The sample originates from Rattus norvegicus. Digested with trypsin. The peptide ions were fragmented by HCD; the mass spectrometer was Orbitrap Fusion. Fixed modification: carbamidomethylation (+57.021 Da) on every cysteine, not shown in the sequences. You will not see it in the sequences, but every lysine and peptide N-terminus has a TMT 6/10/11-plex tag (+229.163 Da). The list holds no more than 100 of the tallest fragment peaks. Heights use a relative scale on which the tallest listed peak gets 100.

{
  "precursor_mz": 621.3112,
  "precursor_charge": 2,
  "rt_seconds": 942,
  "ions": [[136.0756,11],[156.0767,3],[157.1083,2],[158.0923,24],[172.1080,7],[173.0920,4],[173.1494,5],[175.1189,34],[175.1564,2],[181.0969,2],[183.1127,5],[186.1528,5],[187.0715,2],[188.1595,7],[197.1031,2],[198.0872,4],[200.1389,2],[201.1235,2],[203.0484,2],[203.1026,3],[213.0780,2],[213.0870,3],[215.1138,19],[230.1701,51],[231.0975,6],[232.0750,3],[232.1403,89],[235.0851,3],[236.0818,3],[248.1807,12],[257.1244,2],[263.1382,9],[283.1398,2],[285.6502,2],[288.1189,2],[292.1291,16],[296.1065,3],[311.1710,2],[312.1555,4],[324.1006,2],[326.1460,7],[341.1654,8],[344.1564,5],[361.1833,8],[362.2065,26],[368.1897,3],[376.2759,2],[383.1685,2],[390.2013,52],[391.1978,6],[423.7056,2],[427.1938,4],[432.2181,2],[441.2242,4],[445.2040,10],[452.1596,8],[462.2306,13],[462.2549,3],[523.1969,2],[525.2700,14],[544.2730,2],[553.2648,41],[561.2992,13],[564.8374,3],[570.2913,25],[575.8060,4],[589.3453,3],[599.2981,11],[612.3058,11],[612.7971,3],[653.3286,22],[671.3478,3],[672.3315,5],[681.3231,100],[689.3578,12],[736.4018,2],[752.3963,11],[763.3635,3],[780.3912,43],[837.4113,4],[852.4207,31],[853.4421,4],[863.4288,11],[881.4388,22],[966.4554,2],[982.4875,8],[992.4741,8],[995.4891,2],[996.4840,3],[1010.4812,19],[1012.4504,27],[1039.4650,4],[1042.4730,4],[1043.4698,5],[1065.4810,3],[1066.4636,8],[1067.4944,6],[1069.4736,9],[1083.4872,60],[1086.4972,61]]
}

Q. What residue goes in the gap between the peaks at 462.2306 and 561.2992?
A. Delta = 99.0686; match: valine (V) (residue mass 99.0684).

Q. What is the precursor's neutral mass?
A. 1240.608 Da, which is the difference m/z − 1.00728 multiplied by 2.

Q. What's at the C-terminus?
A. Arginine [R].

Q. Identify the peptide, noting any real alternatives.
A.
  CYQVTEGR: high

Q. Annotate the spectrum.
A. 175.1189 [y1] | 232.1403 [y2] | 361.1833 [y3] | 462.2306 [y4] | 561.2992 [y5] | 689.3578 [y6] | 852.4207 [y7] | 390.2013 [b1] | 553.2648 [b2] | 681.3231 [b3] | 780.3912 [b4] | 881.4388 [b5] | 1010.4812 [b6] | 1067.4944 [b7] | 157.1083 [y1-H2O] | 158.0923 [y1-NH3] | 215.1138 [y2-NH3] | 344.1564 [y3-NH3] | 445.2040 [y4-NH3] | 544.2730 [y5-NH3] | 671.3478 [y6-H2O] | 672.3315 [y6-NH3] | 763.3635 [b4-NH3] | 863.4288 [b5-H2O] | 992.4741 [b6-H2O] | 362.2065 [a1] | 525.2700 [a2] | 653.3286 [a3] | 752.3963 [a4] | 853.4421 [a5] | 982.4875 [a6] | 612.3058 [p-H2O 2+] | 612.7971 [p-NH3 2+] | 183.1127 [VT-H2O internal] | 187.0715 [EG internal] | 201.1235 [VT internal] | 203.1026 [TE-CO internal] | 213.0870 [TE-H2O internal] | 231.0975 [TE internal] | 288.1189 [TEG internal] | 292.1291 [YQ internal] | 391.1978 [YQV internal] | 136.0756 [Imm-Y] | 230.1701 [whole tag]

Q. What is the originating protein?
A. Malic enzyme (Me3, A0A0G2K4C6), residues 509 to 516; number of other genes with the same peptide: 1.

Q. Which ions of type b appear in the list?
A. b1, b2, b3, b4, b5, b6 and b7.

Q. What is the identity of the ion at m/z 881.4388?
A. Assignment for m/z 881.4388: b5, i.e. the first 5 residues (CYQVT), charge 1+.

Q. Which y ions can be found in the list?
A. y1, y2, y3, y4, y5, y6 and y7.